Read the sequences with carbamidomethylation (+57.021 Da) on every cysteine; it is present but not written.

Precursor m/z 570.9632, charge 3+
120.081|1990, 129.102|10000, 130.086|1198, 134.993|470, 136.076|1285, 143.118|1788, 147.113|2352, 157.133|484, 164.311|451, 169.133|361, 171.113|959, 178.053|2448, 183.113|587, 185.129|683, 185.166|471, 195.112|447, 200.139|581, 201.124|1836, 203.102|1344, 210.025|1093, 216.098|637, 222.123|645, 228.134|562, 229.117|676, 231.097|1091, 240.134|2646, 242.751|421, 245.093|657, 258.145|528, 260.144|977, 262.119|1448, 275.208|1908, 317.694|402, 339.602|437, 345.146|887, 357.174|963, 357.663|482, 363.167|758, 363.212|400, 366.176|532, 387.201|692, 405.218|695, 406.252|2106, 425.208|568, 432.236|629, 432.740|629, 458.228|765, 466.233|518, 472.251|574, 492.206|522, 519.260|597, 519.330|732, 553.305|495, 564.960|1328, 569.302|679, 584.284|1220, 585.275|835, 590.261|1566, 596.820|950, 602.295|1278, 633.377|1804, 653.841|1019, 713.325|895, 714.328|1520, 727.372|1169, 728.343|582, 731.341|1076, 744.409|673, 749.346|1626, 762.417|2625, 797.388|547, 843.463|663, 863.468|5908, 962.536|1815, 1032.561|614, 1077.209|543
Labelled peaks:
- 120.081: imm(F)
- 129.102: y(1)-18
- 130.086: y(1)-17
- 147.113: y(1)
- 183.113: internal-VT-18
- 195.112: y(3)-17^2+
- 200.139: internal-NL-28
- 201.124: internal-VT
- 203.102: internal-TE-28
- 216.098: internal-NT
- 228.134: internal-NL
- 229.117: internal-EV
- 231.097: internal-TE
- 240.134: b(2)-18
- 258.145: b(2)
- 260.144: internal-MK
- 262.119: internal-FN
- 275.208: y(2)
- 363.167: internal-FNT
- 366.176: b(6)-18^2+
- 387.201: b(3)-18
- 405.218: b(3)
- 406.252: y(3)
- 432.236: y(7)^2+
- 432.740: y(7)^2+ isotope
- 458.228: internal-TENL
- 466.233: b(8)-18^2+
- 492.206: internal-FNTE
- 519.260: b(4)
- 519.330: y(4)
- 564.960: p-18^3+
- 596.820: y(10)^2+
- 602.295: b(5)-18
- 633.377: y(5)
- 653.841: y(11)^2+
- 727.372: y(12)^2+
- 731.341: b(6)-18
- 744.409: y(6)-18
- 749.346: b(6)
- 762.417: y(6)
- 863.468: y(7)
- 962.536: y(8)
Top candidate: EKFNTEVTENLMKK
P(correct): 0.99
Elemental formula: C74H123N19O25S; Calculated mass: 1709.8658 Da; Precursor error: +1.1 ppm; Matched intensity: 69%; Backbone bonds with an ion: 11 of 13; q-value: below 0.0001; Precursor neutral mass: 1709.868 Da

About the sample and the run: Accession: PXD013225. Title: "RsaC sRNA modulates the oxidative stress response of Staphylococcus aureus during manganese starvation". Material from Staphylococcus aureus was analysed. The sample: material: cytoplasmic proteins; method: label-free nanoLC-MS/MS. Proteins were cut into peptides with trypsin.